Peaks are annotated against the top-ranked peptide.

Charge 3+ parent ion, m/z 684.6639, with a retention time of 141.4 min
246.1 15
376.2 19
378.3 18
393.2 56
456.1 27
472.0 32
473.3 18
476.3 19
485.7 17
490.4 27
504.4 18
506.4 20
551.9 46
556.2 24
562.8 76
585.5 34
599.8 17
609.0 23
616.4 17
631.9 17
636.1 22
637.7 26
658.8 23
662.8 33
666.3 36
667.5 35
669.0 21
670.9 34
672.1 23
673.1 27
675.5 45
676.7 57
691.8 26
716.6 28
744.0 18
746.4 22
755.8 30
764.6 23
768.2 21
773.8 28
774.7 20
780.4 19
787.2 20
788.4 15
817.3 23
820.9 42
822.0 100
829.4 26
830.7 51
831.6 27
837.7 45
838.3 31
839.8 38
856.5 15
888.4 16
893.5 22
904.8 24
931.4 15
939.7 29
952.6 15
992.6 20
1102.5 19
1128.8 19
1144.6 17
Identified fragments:
m/z 676.7: y11 2+
m/z 393.2: y3 or b1
m/z 830.7: b11 2+ or y13 2+
m/z 666.3: b8 2+
m/z 939.7: b13 2+
m/z 773.8: b10 2+
m/z 829.4: b4
m/z 556.2: y9 2+
m/z 506.4: y4
m/z 1102.5: b6
m/z 376.2: y3-NH3
m/z 246.1: y2
Interpretation: [+229.1629]-YFC[+57.0215]ELC[+57.0215]LDDTLFAR
Confidence in the match: 0.99
Molecular formula: C89[13C]4H139N20[15N]O27S2; Mass error: +0.2 ppm; Matched intensity: 21%; Cleavages seen: 8 of 13; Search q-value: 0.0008

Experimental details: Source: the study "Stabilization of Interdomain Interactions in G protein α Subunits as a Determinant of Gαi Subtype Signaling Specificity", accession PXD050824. Material from Homo sapiens was analysed. Proximity-labeling proteomics compared the interaction partners of the closely related G protein subunits Gαi1 and Gαi2 to explain why Gαi1 engages targets such as PDZ-RhoGEF more strongly. Labeled proteins were digested on bead, multiplexed with TMT 11-plex and fractionated, so each run mixes all conditions. The peptides come from proteins digested with trypsin. The instrument in this experiment was Orbitrap Fusion; ions were fragmented by CID. Expect fragment mass errors of up to 0.5 m/z.